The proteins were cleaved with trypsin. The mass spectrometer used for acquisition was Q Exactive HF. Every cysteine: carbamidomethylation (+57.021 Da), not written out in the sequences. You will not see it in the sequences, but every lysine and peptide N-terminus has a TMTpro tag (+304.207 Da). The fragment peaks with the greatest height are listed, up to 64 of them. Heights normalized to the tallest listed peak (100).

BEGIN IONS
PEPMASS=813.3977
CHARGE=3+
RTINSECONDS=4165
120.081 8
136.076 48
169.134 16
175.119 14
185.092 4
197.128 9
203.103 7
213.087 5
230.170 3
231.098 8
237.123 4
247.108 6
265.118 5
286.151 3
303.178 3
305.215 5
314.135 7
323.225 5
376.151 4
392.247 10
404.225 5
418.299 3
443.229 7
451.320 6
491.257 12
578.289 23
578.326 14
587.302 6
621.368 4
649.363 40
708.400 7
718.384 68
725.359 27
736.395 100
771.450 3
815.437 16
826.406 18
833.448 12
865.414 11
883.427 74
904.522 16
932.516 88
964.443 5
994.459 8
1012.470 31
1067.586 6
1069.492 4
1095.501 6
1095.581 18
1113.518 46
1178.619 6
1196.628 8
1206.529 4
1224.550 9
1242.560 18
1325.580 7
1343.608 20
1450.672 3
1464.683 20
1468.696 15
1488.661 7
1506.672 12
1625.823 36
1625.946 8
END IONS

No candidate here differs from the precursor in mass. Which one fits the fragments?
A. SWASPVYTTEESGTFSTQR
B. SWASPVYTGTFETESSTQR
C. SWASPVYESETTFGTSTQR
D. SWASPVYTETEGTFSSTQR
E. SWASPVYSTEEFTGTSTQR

Candidate D: SWASPVYTETEGTFSSTQR. The b and y ions that match come to 17 for A, 16 for B, 13 for C, 21 for D and 13 for E.

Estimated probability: 99%
Peak identities: 175.119 -> y1+, 303.178 -> y2+, 404.225 -> y3+, 491.257 -> y4+, 578.289 -> y5+, 725.359 -> y6+, 826.406 -> y7+, 883.427 -> y8+, 1012.470 -> y9+, 1113.518 -> y10+, 1242.560 -> y11+, 1343.608 -> y12+, 1506.672 -> y13+, 392.247 -> b1+, 578.326 -> b2+, 649.363 -> b3+, 736.395 -> b4+, 833.448 -> b5+, 932.516 -> b6+, 1095.581 -> b7+, 1196.628 -> b8+, 286.151 -> y2-NH3+, 865.414 -> y8-H2O+, 994.459 -> y9-H2O+, 1095.501 -> y10-H2O+, 1224.550 -> y11-H2O+, 1488.661 -> y13-H2O+, 718.384 -> b4-H2O+, 815.437 -> b5-H2O+, 1178.619 -> b8-H2O+, 621.368 -> a3+, 708.400 -> a4+, 904.522 -> a6+, 1067.586 -> a7+, 169.134 -> int. PV-CO, 185.092 -> int. SP, 197.128 -> int. PV, 203.103 -> int. TE-CO, 213.087 -> int. TE-H2O, 231.098 -> int. TE, 237.123 -> int. YT-CO, 247.108 -> int. YT-H2O, 265.118 -> int. YT, 120.081 -> F immonium, 136.076 -> Y immonium, 305.215 -> whole tag